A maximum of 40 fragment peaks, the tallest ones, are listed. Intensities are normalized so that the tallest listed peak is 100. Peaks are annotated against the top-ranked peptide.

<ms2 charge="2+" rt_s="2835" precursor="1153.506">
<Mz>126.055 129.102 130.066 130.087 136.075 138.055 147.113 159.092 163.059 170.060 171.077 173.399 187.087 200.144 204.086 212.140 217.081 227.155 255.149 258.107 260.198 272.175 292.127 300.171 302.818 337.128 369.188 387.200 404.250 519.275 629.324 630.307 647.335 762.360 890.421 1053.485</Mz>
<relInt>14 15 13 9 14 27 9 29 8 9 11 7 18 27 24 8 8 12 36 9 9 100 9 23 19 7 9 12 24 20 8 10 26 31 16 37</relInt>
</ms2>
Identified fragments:
- y1 +K, 147.113
- y2 +L, 260.198
- y4 +GS, 404.250
- y5 +D, 519.275
- y6 +Q, 647.335
- y7 +D, 762.360
- y8 +Q, 890.421
- y9 +Y, 1053.485
- b2 +WI, 300.171
- b3 +S, 387.200
- y1-H2O, 129.102
- y1-NH3, 130.087
- y6-H2O, 629.324
- y6-NH3, 630.307
- b3-H2O, 369.188
- a2, 272.175
- internal SE, 217.081
- internal YQ, 292.127
- immonium Y, 136.075
- immonium W, 159.092
Proposed peptide: WISTSEDGDYVYQDQDGSLK 0.99
Backbone bonds with an ion: 10 of 19; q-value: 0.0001; Neutral mass: 2304.997 Da; Termini: one end was not made by the enzyme; Order not shown by the fragments: W1-I2, T4-V11, G17-S18

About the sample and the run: The sample: material: conidial surface peptides (trypsin shaving); medium: potato dextrose agar. Digestion enzyme: trypsin. Which instrument? Q Exactive HF.